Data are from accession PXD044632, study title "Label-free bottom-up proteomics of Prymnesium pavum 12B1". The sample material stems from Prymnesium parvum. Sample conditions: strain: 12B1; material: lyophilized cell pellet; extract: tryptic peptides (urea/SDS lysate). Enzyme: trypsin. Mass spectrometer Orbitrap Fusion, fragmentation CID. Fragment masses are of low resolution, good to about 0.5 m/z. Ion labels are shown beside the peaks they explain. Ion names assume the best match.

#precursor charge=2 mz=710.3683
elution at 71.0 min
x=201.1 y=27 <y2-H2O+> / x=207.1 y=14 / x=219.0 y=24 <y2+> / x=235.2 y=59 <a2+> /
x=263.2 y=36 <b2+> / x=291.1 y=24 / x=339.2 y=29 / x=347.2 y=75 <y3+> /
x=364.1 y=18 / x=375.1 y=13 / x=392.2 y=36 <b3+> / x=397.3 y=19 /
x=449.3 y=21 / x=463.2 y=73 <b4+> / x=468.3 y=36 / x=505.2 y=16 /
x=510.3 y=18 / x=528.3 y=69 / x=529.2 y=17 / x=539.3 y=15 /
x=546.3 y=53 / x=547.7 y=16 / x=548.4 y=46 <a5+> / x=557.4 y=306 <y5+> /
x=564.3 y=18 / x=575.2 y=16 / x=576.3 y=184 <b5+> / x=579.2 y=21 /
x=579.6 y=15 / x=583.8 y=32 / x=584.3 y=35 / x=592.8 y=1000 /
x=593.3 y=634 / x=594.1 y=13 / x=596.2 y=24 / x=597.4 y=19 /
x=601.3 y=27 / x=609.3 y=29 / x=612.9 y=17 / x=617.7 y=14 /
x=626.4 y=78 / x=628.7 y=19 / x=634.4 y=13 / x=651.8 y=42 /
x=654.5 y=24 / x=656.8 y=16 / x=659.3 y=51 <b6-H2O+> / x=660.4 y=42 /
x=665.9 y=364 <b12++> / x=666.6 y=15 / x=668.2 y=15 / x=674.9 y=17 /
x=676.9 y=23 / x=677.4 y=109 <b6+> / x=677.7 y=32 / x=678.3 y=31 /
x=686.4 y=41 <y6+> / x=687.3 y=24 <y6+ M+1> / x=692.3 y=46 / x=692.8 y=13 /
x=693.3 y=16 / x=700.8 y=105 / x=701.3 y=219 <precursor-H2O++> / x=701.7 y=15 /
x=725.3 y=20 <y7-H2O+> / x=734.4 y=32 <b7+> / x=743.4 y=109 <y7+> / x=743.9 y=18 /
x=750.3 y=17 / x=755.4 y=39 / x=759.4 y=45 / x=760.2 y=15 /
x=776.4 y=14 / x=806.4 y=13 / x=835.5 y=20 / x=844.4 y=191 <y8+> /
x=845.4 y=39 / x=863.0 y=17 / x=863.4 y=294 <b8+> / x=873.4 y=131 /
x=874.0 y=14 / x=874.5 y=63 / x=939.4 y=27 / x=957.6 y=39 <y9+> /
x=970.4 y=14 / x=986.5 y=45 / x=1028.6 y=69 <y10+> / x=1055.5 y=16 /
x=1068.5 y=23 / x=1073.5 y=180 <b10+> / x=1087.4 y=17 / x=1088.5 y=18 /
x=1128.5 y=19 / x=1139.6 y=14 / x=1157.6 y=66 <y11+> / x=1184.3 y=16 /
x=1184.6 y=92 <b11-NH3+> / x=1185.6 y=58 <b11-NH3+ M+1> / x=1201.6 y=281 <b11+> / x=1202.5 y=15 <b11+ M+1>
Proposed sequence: VYEAITGEPLKEA
Confidence: 99%
Competing matches: -
Mods: none | Chemical formula: C64H102N14O22 | Calculated mass: 1418.7293 Da | Mass error: -5.1 ppm | Share of listed intensity explained: 47% | Bond coverage: 10 of 12 | Protein: Rab GDP dissociation inhibitor (AB1Y20_003888, A0AB34J913) | Position in protein: 480-492 | Order not fixed by the main ion series: V1-Y2, P9-L10